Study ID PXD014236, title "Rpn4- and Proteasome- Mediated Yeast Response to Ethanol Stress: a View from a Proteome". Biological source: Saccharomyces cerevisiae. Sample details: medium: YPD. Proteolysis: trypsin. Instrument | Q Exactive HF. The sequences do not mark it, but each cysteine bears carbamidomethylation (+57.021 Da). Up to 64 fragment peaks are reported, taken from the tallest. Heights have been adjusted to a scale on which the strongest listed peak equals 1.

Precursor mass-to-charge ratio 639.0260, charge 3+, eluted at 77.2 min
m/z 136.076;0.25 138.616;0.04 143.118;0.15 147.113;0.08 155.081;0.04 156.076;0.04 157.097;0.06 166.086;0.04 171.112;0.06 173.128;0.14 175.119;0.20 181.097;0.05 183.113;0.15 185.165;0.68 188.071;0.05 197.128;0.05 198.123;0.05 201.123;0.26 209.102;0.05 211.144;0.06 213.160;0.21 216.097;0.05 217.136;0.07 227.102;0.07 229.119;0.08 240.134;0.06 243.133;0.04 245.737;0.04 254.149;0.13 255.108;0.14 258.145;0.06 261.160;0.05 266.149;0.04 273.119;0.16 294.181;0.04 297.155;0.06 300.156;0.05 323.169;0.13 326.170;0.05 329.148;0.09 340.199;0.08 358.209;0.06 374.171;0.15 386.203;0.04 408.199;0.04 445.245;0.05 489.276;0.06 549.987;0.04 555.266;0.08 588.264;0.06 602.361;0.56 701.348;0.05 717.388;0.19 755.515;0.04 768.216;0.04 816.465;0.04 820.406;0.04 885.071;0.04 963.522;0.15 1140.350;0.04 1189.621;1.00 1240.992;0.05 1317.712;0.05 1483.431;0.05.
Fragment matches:
- y1+ +R, 175.119
- y4+ +INS, 489.276
- y5+ +I, 602.361
- y6+ +D, 717.388
- y8+ +FV, 963.522
- y10+ +PE, 1189.621
- y11+ +K, 1317.712
- b2+ +LV, 213.160
- a2+, 185.165
- int. VG, 157.097
- int. SL-CO, 173.128
- int. SL-H2O, 183.113
- int. SL, 201.123
- int. GAS, 216.097
- int. PE, 227.102
- int. DI, 229.119
- int. GGAS, 273.119
- int. PEF, 374.171
- int. PEFVD, 588.264
- int. PEFVDI, 701.348
Possible sequences:
* LVGGASLKPEFVDIINSR | 99%
Molecular formula: C86H143N23O26
Intensity explained: 61%
Bond coverage: 8 of 17
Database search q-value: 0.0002
Termini: one end was not made by the enzyme
Stretches of unproven order: L1-V2, G3-L7, P9-E10, F11-V12, I15-S17